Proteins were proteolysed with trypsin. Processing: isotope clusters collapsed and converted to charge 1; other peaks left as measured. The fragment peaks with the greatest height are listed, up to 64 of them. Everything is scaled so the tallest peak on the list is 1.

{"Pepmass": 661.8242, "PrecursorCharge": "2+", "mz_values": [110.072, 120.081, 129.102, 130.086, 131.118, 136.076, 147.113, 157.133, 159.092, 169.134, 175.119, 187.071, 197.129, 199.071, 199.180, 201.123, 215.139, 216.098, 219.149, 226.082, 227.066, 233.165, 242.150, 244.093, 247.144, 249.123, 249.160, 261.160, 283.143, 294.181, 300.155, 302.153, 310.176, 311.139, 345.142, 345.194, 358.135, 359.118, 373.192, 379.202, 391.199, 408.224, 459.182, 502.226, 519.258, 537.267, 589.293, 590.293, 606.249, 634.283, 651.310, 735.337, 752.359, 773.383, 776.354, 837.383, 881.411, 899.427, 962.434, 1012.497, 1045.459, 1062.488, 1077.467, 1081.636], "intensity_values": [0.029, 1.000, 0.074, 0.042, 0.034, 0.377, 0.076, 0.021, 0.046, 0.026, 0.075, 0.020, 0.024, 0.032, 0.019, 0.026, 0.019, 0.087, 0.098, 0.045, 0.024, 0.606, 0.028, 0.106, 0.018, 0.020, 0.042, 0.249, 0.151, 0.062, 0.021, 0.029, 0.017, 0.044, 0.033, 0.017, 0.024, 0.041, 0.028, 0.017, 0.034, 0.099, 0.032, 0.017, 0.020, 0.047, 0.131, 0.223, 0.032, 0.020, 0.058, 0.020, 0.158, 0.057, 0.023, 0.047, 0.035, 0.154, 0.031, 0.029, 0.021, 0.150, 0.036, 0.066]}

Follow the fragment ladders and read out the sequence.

Since the precursor at m/z 661.8242 has charge 2+, its neutral mass is 1321.634 Da.

From a start of water plus a proton (19.018), the y ions read from the C-terminal end:
y1 147.113: +128.095 = K
y2 294.181: +147.068 = F
y3 408.224: +114.043 = N
y4 537.267: +129.043 = E
y5 651.310: +114.043 = N
y6 752.359: +101.049 = T
y7 899.427: +147.068 = F
y8 1062.488: +163.061 = Y
MH+ - last y ion: 260.15 = a gap, perhaps F + L/I

Together the steps give [260.15 Da]YFTNENFK, with each open stretch written as its mass.

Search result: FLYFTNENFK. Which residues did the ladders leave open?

Gap 260.15 -> FL (260.152)
The peptide's calculated mass is 1321.634 Da.

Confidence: 99%
Fragment ions: 120.08 = Imm-F; 129.10 = y_1-H2O; 130.09 = y_1-NH3; 136.08 = Imm-Y; 147.11 = y_1; 216.10 = int(TN); 226.08 = int(NE-H2O); 233.17 = a_2; 244.09 = int(NE); 249.12 = int(FT); 261.16 = b_2; 283.14 = int(YF-CO); 294.18 = y_2; 311.14 = int(YF); 345.14 = int(TNE); 358.14 = int(NEN); 391.20 = y_3-NH3; 408.22 = y_3; 459.18 = int(TNEN); 519.26 = y_4-H2O; 537.27 = y_4; 634.28 = y_5-NH3; 651.31 = y_5; 735.34 = y_6-NH3; 752.36 = y_6; 881.41 = y_7-H2O; 899.43 = y_7; 1045.46 = y_8-NH3; 1062.49 = y_8